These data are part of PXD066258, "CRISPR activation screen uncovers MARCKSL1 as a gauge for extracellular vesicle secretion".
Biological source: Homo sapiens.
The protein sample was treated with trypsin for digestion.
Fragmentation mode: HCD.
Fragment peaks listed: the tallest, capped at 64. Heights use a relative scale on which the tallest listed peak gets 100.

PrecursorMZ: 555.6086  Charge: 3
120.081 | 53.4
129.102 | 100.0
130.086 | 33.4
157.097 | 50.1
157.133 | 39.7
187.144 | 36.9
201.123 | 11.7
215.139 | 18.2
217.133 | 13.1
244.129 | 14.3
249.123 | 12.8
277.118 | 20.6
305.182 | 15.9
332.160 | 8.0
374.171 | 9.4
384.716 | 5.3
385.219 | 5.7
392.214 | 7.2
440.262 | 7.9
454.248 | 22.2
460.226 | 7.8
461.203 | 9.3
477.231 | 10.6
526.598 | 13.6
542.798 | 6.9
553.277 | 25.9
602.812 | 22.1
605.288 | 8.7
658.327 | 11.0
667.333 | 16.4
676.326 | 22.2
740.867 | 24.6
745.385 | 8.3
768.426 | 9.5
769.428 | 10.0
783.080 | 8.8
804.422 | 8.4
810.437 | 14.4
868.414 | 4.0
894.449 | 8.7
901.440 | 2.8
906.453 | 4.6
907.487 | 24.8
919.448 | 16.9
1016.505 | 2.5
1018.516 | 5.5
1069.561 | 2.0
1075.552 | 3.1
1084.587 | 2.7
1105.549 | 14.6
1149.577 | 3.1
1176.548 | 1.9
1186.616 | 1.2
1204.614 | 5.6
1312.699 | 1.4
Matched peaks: 305.18 -> y3; 477.23 -> y5; 605.29 -> y6; 676.33 -> y7; 804.42 -> y8; 919.45 -> y9; 460.23 -> y9++; 1018.52 -> y10; 1105.55 -> y11; 553.28 -> y11++; 1204.61 -> y12; 602.81 -> y12++; 667.33 -> y13++; 740.87 -> y14++; 526.60 -> y15+++; 332.16 -> b3; 461.20 -> b4; 129.10 -> y1-H2O; 130.09 -> y1-NH3; 901.44 -> y9-H2O; 1186.62 -> y12-H2O; 157.10 -> a2; 244.13 -> int. DK; 249.12 -> int. FE-CO; 277.12 -> int. FE; 374.17 -> int. PFE; 385.22 -> int. KAQG; 120.08 -> imm F
Call: SPFEVSVDKAQGDASK (confidence 0.99)
Chemical formula: C71H113N19O27
Intensity explained: 65%
Cleavages seen: 12 of 15
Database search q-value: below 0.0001
Protein: Filamin-B (FLNB, O75369)
Location: 341-356
Neutral mass: 1663.804 Da
Order not fixed by the main ion series: G12-D13, A14-K16